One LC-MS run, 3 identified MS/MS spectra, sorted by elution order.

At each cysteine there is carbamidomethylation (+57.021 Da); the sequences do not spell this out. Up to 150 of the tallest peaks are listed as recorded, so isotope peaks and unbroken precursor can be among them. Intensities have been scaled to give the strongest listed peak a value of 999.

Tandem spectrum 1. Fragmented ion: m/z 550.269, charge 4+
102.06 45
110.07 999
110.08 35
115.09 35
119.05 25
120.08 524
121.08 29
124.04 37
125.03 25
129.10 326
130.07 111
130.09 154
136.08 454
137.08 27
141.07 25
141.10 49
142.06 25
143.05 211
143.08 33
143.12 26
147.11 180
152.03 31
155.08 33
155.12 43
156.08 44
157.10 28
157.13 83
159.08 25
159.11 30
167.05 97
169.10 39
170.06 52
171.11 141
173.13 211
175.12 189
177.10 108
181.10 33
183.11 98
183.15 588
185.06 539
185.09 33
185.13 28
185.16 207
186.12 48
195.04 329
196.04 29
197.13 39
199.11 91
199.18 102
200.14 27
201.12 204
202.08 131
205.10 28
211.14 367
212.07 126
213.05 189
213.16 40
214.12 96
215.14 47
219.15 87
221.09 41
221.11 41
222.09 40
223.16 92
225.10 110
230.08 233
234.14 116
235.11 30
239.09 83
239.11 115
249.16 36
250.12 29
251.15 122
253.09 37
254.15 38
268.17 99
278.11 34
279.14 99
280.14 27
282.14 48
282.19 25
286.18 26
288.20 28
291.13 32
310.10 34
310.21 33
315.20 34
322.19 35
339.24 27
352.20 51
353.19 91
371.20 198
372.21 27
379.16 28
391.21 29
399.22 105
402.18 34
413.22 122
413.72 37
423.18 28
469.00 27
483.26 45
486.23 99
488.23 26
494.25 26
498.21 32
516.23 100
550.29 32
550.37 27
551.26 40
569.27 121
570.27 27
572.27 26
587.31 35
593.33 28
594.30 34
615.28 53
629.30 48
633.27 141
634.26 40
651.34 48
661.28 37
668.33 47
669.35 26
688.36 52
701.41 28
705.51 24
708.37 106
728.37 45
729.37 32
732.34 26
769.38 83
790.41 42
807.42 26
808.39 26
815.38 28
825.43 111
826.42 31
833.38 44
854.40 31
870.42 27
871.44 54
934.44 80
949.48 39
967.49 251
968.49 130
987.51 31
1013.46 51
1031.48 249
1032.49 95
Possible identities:
1. DNPLVNYTHLPTTVM[Oxidation]DHSK - almost certain
Elemental formula: C95H148N26O32S
Bonds covered: 10 of 18
Peak annotations:
| m/z | ion |
|---|---|
| 110.07 | imm H |
| 129.10 | y1-H2O |
| 130.09 | y1-NH3 |
| 136.08 | imm Y |
| 137.08 | imm Y M+1 |
| 147.11 | y1 |
| 177.10 | y3-H2O^2+ |
| 202.08 | a2 |
| 212.07 | b2-H2O |
| 213.05 | b2-NH3 |
| 230.08 | b2 |
| 234.14 | y2 |
| 310.10 | b3-NH3 |
| 310.21 | internal PLV |
| 352.20 | internal THL |
| 353.19 | y3-H2O |
| 371.20 | y3 |
| 372.21 | y3 M+1 |
| 379.16 | internal NYT |
| 402.18 | internal YTH |
| 423.18 | b4-NH3 |
| 486.23 | y4 |
| 633.27 | y5 |
| 634.26 | y5 M+1 |
| 661.28 | internal PTTVM[Oxidation]D |
| 668.33 | y6-CH4SO |
| 688.36 | internal PLVNYT |
| 732.34 | y6 |
| 769.38 | y7-CH4SO |
| 815.38 | y7-H2O |
| 833.38 | y7 |
| 934.44 | y8 |
| 967.49 | y9-CH4SO |
| 968.49 | y9-CH4SO M+1 |
| 1031.48 | y9 |
| 1032.49 | y9 M+1 |

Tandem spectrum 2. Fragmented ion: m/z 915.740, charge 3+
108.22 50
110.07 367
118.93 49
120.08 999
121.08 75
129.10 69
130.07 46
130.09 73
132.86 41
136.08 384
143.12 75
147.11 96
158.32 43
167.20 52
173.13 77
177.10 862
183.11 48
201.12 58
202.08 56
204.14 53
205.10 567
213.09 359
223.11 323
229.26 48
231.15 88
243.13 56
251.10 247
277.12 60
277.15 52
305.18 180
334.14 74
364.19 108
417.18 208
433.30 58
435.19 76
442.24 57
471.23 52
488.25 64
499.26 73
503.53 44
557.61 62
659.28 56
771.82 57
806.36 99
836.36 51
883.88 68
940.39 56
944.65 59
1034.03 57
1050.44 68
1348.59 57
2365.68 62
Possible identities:
1. GFETVSYLLEGGSM[Oxidation]AHEDFCGHTGK - highly likely
Elemental formula: C118H173N31O41S2
Bonds covered: 10 of 24
Peak annotations:
| m/z | ion |
|---|---|
| 110.07 | imm H |
| 120.08 | imm F |
| 121.08 | imm F M+1 |
| 129.10 | y1-H2O |
| 130.09 | y1-NH3 |
| 136.08 | imm Y |
| 147.11 | y1 |
| 173.13 | internal TV-CO |
| 177.10 | a2 |
| 183.11 | internal TV-H2O |
| 201.12 | internal TV |
| 202.08 | internal GGS |
| 204.14 | y2 |
| 205.10 | b2 |
| 223.11 | internal SY-CO |
| 243.13 | internal LE |
| 251.10 | internal SY |
| 277.12 | internal FE |
| 277.15 | internal YL |
| 305.18 | y3 |
| 334.14 | b3 |
| 364.19 | internal SYL |
| 417.18 | b4-H2O |
| 435.19 | b4 |
| 442.24 | y4 |
| 499.26 | y5 |
| 806.36 | y7 |
| 1050.44 | y9 |

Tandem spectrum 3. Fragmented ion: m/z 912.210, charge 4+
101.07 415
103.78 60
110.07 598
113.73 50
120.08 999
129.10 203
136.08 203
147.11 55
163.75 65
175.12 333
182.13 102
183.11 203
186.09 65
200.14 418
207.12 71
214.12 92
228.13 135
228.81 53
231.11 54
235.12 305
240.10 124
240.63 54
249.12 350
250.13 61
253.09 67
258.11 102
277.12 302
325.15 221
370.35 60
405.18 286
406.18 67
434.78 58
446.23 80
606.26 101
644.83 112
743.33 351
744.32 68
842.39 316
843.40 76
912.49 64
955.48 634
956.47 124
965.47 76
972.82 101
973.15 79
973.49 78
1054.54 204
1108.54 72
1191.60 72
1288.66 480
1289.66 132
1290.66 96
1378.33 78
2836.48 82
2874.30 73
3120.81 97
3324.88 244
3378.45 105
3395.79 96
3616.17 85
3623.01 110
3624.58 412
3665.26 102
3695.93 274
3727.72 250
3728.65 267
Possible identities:
1. FEQVNLLDSNAVHHIIHDFQPHVIVHCAAER - highly likely
Elemental formula: C162H245N49O46S
Bonds covered: 11 of 30
Peak annotations:
| m/z | ion |
|---|---|
| 101.07 | imm Q |
| 110.07 | imm H |
| 120.08 | imm F |
| 175.12 | y1 |
| 200.14 | internal QV-CO |
| 207.12 | internal PH-CO |
| 214.12 | internal VN |
| 228.13 | internal QV |
| 235.12 | internal PH |
| 240.10 | internal EQ-H2O |
| 249.12 | a2 |
| 250.13 | a2 M+1 |
| 253.09 | internal HD |
| 258.11 | internal EQ |
| 277.12 | b2 |
| 405.18 | b3 |
| 406.18 | b3 M+1 |
| 446.23 | y4 |
| 606.26 | y5 |
| 644.83 | y11^2+ |
| 743.33 | y6 |
| 842.39 | y7 |
| 843.40 | y7 M+1 |
| 955.48 | y8 |
| 1054.54 | y9 |
| 1191.60 | y10 |
| 1288.66 | y11 |
| 1289.66 | y11 M+1 |
| 1290.66 | y11 M+2 |

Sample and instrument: The sample under study is from Homo sapiens. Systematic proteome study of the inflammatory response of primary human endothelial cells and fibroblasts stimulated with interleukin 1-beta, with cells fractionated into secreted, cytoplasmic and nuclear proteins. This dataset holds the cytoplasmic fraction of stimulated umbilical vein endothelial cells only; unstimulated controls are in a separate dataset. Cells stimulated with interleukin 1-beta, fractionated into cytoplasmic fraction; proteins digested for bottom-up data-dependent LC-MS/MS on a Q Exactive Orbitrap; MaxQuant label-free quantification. Sample conditions: strain: HUVEC (primary human umbilical vein endothelial cells); material: endothelial cells; treatment: interleukin 1-beta; extract: cytoplasmic fraction; method: Q Exactive, data-dependent acquisition, label-free. Digestion of the proteins employed trypsin. These are HCD spectra.